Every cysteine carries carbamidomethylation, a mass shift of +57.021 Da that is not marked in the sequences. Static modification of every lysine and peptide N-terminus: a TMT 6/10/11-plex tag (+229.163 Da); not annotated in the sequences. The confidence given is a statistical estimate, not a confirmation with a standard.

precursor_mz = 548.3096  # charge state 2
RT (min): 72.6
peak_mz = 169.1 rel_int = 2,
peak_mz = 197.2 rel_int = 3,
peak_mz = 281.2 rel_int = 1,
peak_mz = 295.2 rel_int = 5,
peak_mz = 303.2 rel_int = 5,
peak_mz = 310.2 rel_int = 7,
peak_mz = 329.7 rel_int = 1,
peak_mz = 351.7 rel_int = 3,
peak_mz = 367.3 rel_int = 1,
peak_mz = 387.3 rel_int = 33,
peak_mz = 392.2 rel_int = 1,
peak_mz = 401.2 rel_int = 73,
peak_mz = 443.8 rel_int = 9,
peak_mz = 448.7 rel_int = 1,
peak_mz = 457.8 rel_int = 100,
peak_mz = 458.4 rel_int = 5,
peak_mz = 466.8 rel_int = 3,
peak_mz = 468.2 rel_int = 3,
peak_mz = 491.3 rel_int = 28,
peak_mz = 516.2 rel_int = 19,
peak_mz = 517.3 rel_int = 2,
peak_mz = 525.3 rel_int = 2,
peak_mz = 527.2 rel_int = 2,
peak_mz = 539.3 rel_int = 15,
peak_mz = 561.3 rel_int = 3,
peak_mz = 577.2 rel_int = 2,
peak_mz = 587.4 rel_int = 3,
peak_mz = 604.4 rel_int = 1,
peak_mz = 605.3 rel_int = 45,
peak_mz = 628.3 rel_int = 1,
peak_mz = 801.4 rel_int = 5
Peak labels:
y(2) +LY 295.2
y(4) +PV 491.3
b(1) +H 367.3
b(2) +T 468.2
b(3) +H 605.3
b(4)++ +P 351.7
b(5) +V 801.4
b(5)++ 401.2
b(6)++ +L 457.8
b(3)-H2O 587.4
precursor-H2O++ 539.3
Possible identities:
1. HTHPVLY: 99%
Modified residues: only the fixed ones; Intensity explained: 74%; Cleavages seen: 6 of 6; Protein: Sulfotransferase 1A1 (Sult1a1, P17988); Taxon: Rattus norvegicus; Neutral mass: 1094.605 Da

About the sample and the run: Sample: Rattus norvegicus. Conditions of this sample: strain: Han Wistar (RjHan:WI); time: 12 weeks on diet; diet: CDAA and CSAA animals mixed in one TMT plex. The protease used was trypsin. The instrument was Orbitrap Fusion Lumos, and the fragmentation method was CID. Low-resolution MS/MS; allow 0.5 m/z on fragment masses.